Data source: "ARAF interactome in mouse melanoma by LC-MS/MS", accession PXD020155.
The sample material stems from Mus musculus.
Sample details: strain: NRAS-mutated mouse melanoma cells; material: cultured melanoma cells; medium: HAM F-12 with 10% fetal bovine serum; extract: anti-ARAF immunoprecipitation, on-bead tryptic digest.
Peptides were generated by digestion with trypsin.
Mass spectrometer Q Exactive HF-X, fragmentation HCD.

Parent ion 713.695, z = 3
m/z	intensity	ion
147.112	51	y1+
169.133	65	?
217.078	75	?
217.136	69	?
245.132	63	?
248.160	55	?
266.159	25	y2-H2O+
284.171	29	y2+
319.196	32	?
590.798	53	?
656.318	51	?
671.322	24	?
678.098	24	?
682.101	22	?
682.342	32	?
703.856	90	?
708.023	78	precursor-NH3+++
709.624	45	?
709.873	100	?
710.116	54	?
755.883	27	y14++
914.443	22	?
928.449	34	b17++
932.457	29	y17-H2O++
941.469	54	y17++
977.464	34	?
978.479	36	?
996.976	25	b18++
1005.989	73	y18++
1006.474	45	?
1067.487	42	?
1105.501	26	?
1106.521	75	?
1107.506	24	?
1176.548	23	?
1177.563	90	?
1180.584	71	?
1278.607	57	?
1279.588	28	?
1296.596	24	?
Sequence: KEEELQGALARGDDETLHK (90%)
Mods: none | Matched intensity: 23% | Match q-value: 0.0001 | From protein: Myosin-10 (Myh10, Q61879) | Residues: 1088-1106 | Observed mass: 2138.063 Da | Stretches of unproven order: E3-L5, Q6-L17